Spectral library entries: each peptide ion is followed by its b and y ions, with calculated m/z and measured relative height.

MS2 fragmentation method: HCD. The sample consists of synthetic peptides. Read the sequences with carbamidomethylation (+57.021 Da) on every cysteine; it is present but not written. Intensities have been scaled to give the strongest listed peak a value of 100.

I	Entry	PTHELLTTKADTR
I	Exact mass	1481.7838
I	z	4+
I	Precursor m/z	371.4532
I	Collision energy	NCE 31
# Mass,I [%],Annotation
905.505,1,y8
792.425,9,b7
792.421,9,y7
693.373,1,y12^2
691.377,16,b6
691.373,16,y6
590.326,20,y5
578.293,15,b5
574.320,2,y10^2
509.798,1,y9^2
465.209,25,b4
462.584,2,y12^3
462.231,36,y4
453.256,8,y8^2
428.902,2,y11^3
396.716,17,b7^2
396.714,17,y7^2
391.194,15,y3
346.192,9,b6^2
346.190,9,y6^2
336.167,9,b3
295.666,9,y5^2
289.650,7,b5^2
276.167,100,y2
233.108,7,b4^2
199.108,1,b2
175.119,6,y1
168.587,3,b3^2

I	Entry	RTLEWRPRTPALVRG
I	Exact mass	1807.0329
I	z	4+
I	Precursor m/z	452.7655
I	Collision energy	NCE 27
# Mass,I [%],Annotation
612.383,7,y6
551.318,2,y14^3
548.312,2,b8^2
517.635,2,y13^3
515.330,2,y5
500.283,31,b4
493.284,2,b12^3
483.796,10,y9^2
444.293,3,y4
436.926,100,y11^3
421.735,3,b6^2
399.560,4,b9^3
371.240,3,b3
365.877,2,b8^3
331.209,3,y3
306.695,2,y6^2

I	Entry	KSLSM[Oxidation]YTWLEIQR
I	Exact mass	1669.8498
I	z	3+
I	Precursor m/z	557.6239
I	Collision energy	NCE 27
# Mass,I [%],Annotation
1255.614,2,y9
1255.603,2,b10
1126.560,3,b9
1108.579,1,y8
1013.476,28,b8
945.515,6,y7
844.468,45,y6
827.397,33,b7
728.369,2,y11^2
726.349,16,b6
671.827,5,y10^2
658.388,75,y5
563.784,2,b9^2
563.286,16,b5
545.304,100,y4
507.242,6,b8^2
473.261,2,y7^2
422.737,6,y6^2
416.262,33,y3
414.202,15,b7^2
363.678,1,b6^2
329.698,9,y5^2
329.218,2,b3
303.178,10,y2
282.147,2,b5^2
208.634,1,y3^2
175.119,10,y1

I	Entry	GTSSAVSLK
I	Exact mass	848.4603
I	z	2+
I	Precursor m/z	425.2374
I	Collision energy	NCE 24
# Mass,I [%],Annotation
691.398,100,y7
604.366,25,y6
517.334,17,y5
446.297,12,y4
404.178,2,b5
396.727,4,y8^2
347.229,11,y3
346.203,8,y7^2
260.197,16,y2
159.076,28,b2
147.113,71,y1

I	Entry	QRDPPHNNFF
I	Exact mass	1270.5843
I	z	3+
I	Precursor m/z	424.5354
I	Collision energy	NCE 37
# Mass,I [%],Annotation
731.358,10,b6
594.299,7,b5
497.247,26,b4
480.226,21,b8^2
423.204,29,b7^2
400.194,100,b3
366.183,25,b6^2
313.155,4,y2
297.653,5,b5^2
285.167,11,b2
249.127,8,b4^2
166.086,100,y1

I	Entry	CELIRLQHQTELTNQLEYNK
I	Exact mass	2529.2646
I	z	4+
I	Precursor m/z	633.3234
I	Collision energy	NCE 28
# Mass,I [%],Annotation
1050.551,8,b8
1009.495,9,y8
989.512,4,b16^2
932.970,44,b15^2
913.492,16,b7
908.447,23,y7
868.941,37,b14^2
811.920,40,b13^2
795.394,12,b19^3
794.404,29,y6
761.396,96,b12^2
704.854,100,b11^2
666.346,83,y5
640.332,16,b10^2
622.316,23,b15^3
620.315,11,y15^3
589.809,20,b9^2
579.630,28,b14^3
553.262,91,y4
541.615,12,b13^3
525.779,4,b8^2
507.933,15,b12^3
470.238,31,b11^3
457.250,3,b7^2
454.727,2,y7^2
427.224,4,b10^3
424.219,43,y3
403.165,3,b3
333.676,5,y5^2
290.081,10,b2
261.156,27,y2
147.113,16,y1

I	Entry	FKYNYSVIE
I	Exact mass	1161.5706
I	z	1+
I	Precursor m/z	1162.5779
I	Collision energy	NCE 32
# Mass,I [%],Annotation
1015.525,62,b8
1015.509,62,y8
902.441,100,b7
803.372,56,b6
716.340,91,b5
553.277,38,b4
439.234,54,b3
276.171,69,b2
261.145,16,y2

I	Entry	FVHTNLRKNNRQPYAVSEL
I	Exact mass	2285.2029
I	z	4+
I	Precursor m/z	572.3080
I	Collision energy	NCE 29
# Mass,I [%],Annotation
1013.540,17,b17^2
970.024,16,b16^2
920.490,47,b15^2
719.043,53,b18^3
712.378,10,b6
676.029,94,b17^3
647.018,81,b16^3
613.996,94,b15^3
590.317,13,b14^3
384.203,18,b3
348.177,6,y3
247.144,12,b2
243.129,38,b4^2
132.102,100,y1